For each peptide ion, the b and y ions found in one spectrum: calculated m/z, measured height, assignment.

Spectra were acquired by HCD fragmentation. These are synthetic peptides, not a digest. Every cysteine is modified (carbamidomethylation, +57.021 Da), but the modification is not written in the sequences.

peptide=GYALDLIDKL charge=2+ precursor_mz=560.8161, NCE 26
132.102:60 y1
221.092:609 b2
260.197:130 y2
292.129:609 b3
375.224:190 y3
405.213:70 b4
415.255:20 y7++
450.774:30 y8++
488.308:170 y4
520.240:80 b5
532.305:30 y9++
601.392:180 y5
633.324:110 b6
716.419:659 y6
746.408:80 b7
829.503:599 y7
861.435:40 b8
900.540:999 y8
989.530:50 b9

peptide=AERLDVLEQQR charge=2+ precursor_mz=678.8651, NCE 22
175.119:233 y1
201.087:55 b2
357.188:166 b3
431.236:466 y3
470.272:55 b4
560.279:67 y4
578.825:877 y9++
585.299:999 b5
673.363:144 y5
772.431:910 y6
797.452:122 b7
887.458:78 y7
926.494:333 b8
1000.542:133 y8
1054.553:78 b9
1182.611:111 b10

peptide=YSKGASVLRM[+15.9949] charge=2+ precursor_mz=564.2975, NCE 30
166.053:30 y1
251.103:100 b2
322.154:30 y2
379.198:100 b3
435.238:90 y3
436.219:60 b4
439.250:939 y8++
481.775:90 b9++
482.766:539 y9++
507.256:90 b5
534.307:70 y4
621.339:230 y5
692.376:200 y6
749.397:999 y7
877.492:130 y8
964.524:50 y9

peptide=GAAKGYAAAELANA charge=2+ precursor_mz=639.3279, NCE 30
129.066:10 b2
200.103:10 b3
204.098:430 y2
275.135:110 y3
328.198:20 b4
345.682:40 b8++
381.201:180 b9++
388.219:40 y4
445.722:390 b10++
502.264:150 b11++
517.262:10 y5
537.783:50 b12++
548.283:80 b6
588.299:10 y6
619.320:130 b7
690.357:270 b8
761.394:320 b9
890.437:999 b10
1003.521:170 b11
1074.558:150 b12

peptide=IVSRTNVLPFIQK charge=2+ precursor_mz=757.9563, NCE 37
147.113:170 y1
275.171:210 y2
336.195:20 b6++
385.730:80 b7++
388.255:150 y3
442.272:30 b8++
490.798:80 b9++
632.377:220 y5
671.383:170 b6
770.452:529 b7
883.536:999 b8
1127.657:569 b10
1240.741:170 b11
1368.800:60 b12

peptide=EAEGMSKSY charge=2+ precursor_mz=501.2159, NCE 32
182.081:470 y1
201.087:390 b2
269.113:330 y2
308.144:50 y5++
330.130:20 b3
397.208:420 y3
484.240:999 y4
615.281:220 y5
672.302:749 y6
801.345:260 y7
820.351:40 b8
872.382:70 y8

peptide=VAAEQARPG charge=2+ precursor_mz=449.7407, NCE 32
171.113:420 b2
173.092:230 y2
242.150:90 b3
264.648:30 y5++
329.193:50 y3
371.193:20 b4
400.230:210 y4
528.289:450 y5
657.331:340 y6
726.389:40 b7
728.369:999 y7
799.406:579 y8

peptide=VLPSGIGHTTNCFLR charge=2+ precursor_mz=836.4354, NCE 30
175.119:30 y1
213.160:30 b2
454.266:20 b5
553.264:20 y9++
567.350:20 b6
619.303:30 b12++
638.317:50 y11++
681.833:50 y12++
709.345:20 y5
730.359:999 y13++
786.901:70 y14++
810.393:30 y6
911.440:80 y7
1048.499:60 y8
1105.521:140 y9
1275.626:20 y11
1362.658:30 y12
1459.711:80 y13

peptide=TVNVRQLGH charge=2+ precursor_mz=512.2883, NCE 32
156.077:839 y1
201.123:210 b2
213.098:340 y2
315.166:110 b3
326.182:60 y3
355.209:20 y6++
412.230:260 y7++
414.235:10 b4
454.241:20 y4
461.764:180 y8++
570.336:90 b5
610.342:180 y5
698.394:120 b6
709.410:150 y6
811.478:210 b7
823.453:999 y7
868.500:679 b8
922.522:30 y8